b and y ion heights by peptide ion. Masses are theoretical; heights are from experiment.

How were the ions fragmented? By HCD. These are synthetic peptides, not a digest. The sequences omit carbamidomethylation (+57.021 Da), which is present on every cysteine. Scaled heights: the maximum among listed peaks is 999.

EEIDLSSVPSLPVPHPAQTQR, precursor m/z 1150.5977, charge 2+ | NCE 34
175.119	677	y(1)
259.092	276	b(2)
303.178	561	y(2)
372.177	104	b(3)
487.203	279	b(4)
600.288	125	b(5)
700.374	513	y(6)
714.391	254	y(13)²⁺
774.352	89	b(7)
934.485	635	y(8)
1130.607	691	y(10)
1427.775	999	y(13)

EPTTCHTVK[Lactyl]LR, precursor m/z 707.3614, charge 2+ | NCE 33
175.119	654	y(1)
227.103	76	b(2)
288.203	228	y(2)
413.251	303	y(6)²⁺
488.319	400	y(3)
587.388	395	y(4)
688.435	919	y(5)
825.494	999	y(6)

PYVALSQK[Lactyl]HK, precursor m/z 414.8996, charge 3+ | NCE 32
142.589	8	y(2)²⁺
147.113	471	y(1)
242.648	28	y(3)²⁺
261.123	542	b(2)
284.172	604	y(2)
350.193	291	y(5)²⁺
360.192	280	b(3)
406.735	620	y(6)²⁺
431.229	519	b(4)
484.288	403	y(3)
491.788	741	y(8)²⁺
573.319	195	y(9)²⁺
612.346	185	y(4)
631.345	114	b(6)
699.378	999	y(5)
759.404	75	b(7)
812.462	324	y(6)
883.500	493	y(7)
982.568	11	y(8)

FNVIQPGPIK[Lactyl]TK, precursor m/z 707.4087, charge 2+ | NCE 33
147.113	59	y(1)
248.160	27	y(2)
262.119	842	b(2)
358.221	10	y(6)²⁺
361.187	486	b(3)
406.747	20	y(7)²⁺
448.277	97	y(3)
474.271	42	b(4)
561.361	7	y(4)
602.330	12	b(5)
658.413	83	y(5)
699.382	8	b(6)
715.435	120	y(6)
812.488	999	y(7)
940.546	48	y(8)
1053.630	122	y(9)
1152.699	31	y(10)

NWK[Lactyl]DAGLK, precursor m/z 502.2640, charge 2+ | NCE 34
147.113	354	y(1)
260.197	163	y(2)
301.130	59	b(2)
317.218	141	y(3)
388.255	498	y(4)
445.243	73	y(7)²⁺
501.246	54	b(3)
503.282	426	y(5)
687.310	12	b(5)
703.398	999	y(6)
889.478	99	y(7)

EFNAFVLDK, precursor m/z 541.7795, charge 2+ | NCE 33
147.113	435	y(1)
262.140	878	y(2)
277.118	123	b(2)
375.224	999	y(3)
391.161	36	b(3)
462.198	30	b(4)
474.292	828	y(4)
621.361	785	y(5)
692.398	450	y(6)
806.441	662	y(7)
953.509	38	y(8)

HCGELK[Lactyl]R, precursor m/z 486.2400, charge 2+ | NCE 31
175.119	281	y(1)
355.118	561	b(3)
375.235	60	y(2)
417.711	6	y(6)²⁺
488.319	136	y(3)
617.362	62	y(4)
674.383	999	y(5)

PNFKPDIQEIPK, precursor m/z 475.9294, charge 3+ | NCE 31
147.113	316	y(1)
212.103	241	b(2)
244.137	15	b(4)²⁺
244.166	999	y(2)
350.177	125	b(6)²⁺
357.250	100	y(3)
406.719	59	b(7)²⁺
470.261	216	y(8)²⁺
470.748	177	b(8)²⁺
486.292	131	y(4)
534.308	196	y(9)²⁺
535.269	252	b(9)²⁺
591.811	38	b(10)²⁺
614.351	124	y(5)
640.338	34	b(11)²⁺
664.864	153	y(11)²⁺
727.435	62	y(6)
812.430	49	b(7)
939.515	380	y(8)
1067.609	26	y(9)
1069.531	85	b(9)
1182.615	35	b(10)

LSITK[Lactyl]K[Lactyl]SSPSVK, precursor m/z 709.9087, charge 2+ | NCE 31
147.113	344	y(1)
201.123	563	b(2)
246.181	81	y(2)
314.207	107	b(3)
333.213	77	y(3)
402.727	13	y(7)²⁺
415.255	285	b(4)
430.266	738	y(4)
495.279	9	b(8)²⁺
502.785	226	y(8)²⁺
517.298	400	y(5)
553.309	473	y(9)²⁺
587.322	18	b(10)²⁺
604.330	899	y(6)
609.851	174	y(10)²⁺
615.371	77	b(5)
653.367	12	y(11)²⁺
804.446	999	y(7)
815.487	28	b(6)
902.519	9	b(7)
989.551	20	b(8)
1004.562	552	y(8)
1105.610	909	y(9)
1218.694	260	y(10)
1272.705	2	b(11)
1305.726	77	y(11)

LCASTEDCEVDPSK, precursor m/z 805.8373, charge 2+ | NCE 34
147.113	134	y(1)
234.145	150	y(2)
274.122	605	b(2)
331.198	999	y(3)
345.159	155	b(3)
432.191	40	b(4)
446.225	323	y(4)
545.293	134	y(5)
674.336	55	y(6)
777.308	21	b(7)
834.366	186	y(7)
937.339	28	b(8)
949.393	216	y(8)
1078.436	213	y(9)
1179.483	245	y(10)
1266.515	450	y(11)
1337.553	576	y(12)
1497.583	39	y(13)